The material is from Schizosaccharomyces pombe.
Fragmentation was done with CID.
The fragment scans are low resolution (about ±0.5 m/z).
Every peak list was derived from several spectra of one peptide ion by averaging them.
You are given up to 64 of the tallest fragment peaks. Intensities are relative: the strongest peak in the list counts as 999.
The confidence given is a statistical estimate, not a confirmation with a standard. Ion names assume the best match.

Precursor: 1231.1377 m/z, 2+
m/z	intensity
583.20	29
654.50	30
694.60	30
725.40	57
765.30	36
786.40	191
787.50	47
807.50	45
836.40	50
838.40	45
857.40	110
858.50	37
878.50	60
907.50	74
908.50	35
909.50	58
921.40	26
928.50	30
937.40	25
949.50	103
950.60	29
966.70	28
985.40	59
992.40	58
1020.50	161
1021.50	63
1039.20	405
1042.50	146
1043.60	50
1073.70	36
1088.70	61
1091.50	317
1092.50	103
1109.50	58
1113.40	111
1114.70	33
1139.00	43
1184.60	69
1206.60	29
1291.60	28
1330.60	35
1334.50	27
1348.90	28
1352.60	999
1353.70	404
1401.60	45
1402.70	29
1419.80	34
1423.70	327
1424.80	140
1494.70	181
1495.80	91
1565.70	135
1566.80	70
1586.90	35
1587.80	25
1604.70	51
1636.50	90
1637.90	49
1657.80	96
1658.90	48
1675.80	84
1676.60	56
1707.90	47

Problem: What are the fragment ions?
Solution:
* 786.40 = y8
* 857.40 = y9
* 928.50 = y10
* 985.40 = y11
* 1042.50 = y12
* 1113.40 = y13
* 1184.60 = y14
* 1352.60 = y16
* 1423.70 = y17
* 1494.70 = y18
* 1565.70 = y19
* 1707.90 = y21
* 1039.20 = y26^2+
* 1088.70 = y27^2+
* 1139.00 = y28^2+
* 1109.50 = b14
* 1206.60 = b15
* 1419.80 = b18
* 1604.70 = b21
* 1675.80 = b22
* 807.50 = b10-H2O
* 878.50 = b11-H2O
* 949.50 = b12-H2O
* 1020.50 = b13-H2O
* 1091.50 = b14-H2O
* 1330.60 = b17-H2O
* 1401.60 = b18-H2O
* 1586.90 = b21-H2O
* 1657.80 = b22-H2O
* 787.50 = y8 13C
* 858.50 = y9 13C
* 950.60 = b12-H2O 13C
* 1043.60 = y12 13C
* 1092.50 = b14-H2O 13C
* 1353.70 = y16 13C
* 1402.70 = b18-H2O 13C
* 1424.80 = y17 13C
* 1495.80 = y18 13C
* 1566.80 = y19 13C
* 1587.80 = b21-H2O 13C
* 1658.90 = b22-H2O 13C

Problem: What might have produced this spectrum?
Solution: LATVPSGGAAAAAAPAAAGGAAPAAEEAAK
Certainty: 99%

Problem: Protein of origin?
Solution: Large ribosomal subunit protein P2C (rpp203, O14317), residues 62 to 91.